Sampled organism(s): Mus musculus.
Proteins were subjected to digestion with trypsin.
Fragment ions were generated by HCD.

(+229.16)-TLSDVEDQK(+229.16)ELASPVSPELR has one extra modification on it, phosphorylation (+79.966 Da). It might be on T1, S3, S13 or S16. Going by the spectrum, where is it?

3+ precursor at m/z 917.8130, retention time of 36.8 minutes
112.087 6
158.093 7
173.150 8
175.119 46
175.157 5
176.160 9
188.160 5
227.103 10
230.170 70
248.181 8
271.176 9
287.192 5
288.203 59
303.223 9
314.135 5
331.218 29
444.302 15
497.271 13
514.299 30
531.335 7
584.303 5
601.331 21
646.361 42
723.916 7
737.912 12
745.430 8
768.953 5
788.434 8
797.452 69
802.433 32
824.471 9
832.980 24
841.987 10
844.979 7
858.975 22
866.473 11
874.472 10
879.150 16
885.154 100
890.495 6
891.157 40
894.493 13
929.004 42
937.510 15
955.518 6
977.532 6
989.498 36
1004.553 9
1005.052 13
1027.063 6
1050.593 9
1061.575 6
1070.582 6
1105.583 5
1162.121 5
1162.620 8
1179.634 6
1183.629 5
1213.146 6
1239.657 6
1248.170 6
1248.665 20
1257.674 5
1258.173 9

(+229.16)-TLSDVEDQK(+229.16)ELAS(+79.97)PVSPELR, with S13 as the site. What is seen for y5 at 601.331 and y7 at 797.452 fits S13 and does not fit S16. It is S13, and not S3, that fits b4 at 646.361, b10^2 at 802.433 and b7 at 989.498. S13 fits b4 at 646.361, b10^2 at 802.433 and b7 at 989.498; the alternative, T1, fails to.

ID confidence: very strong, 99%
Fragment matches: 885.154 = precursor-98^3 | 230.170 = intact tag | 797.452 = y7 | 288.203 = y2 | 175.119 = y1 | 929.004 = b13-98^2 | 646.361 = b4 | 989.498 = b7 | 802.433 = b10^2 | 514.299 = y4 | 331.218 = b1 | 832.980 = y13-98^2 | 858.975 = b11^2 | 601.331 = y5 | 444.302 = b2 | 937.510 = y9-98 | 497.271 = y4-17 | 1005.052 = y16-98^2+i | 894.493 = b12^2 | 737.912 = b9^2 | 866.473 = y8-98 | 227.103 = int(PE) | 874.472 = b6 | 1050.593 = y10-98 | 303.223 = a1 | 1004.553 = y16-98^2 | 271.176 = y2-17 | 745.430 = b5 | 1162.620 = y19-98^2+i | 531.335 = b3 | 158.093 = y1-17 | 1027.063 = b15-98^2 | 1179.634 = y11-98 | 112.087 = Imm-R-17 | 890.495 = y14-98^2 | 1070.582 = b16-98^2 | 977.532 = b14-98^2 | 1105.583 = y18-98^2 | 584.303 = y5-17 | 314.135 = int(SPE) | 1183.629 = b18-98^2 | 768.953 = y12-98^2 | 1162.121 = y19-98^2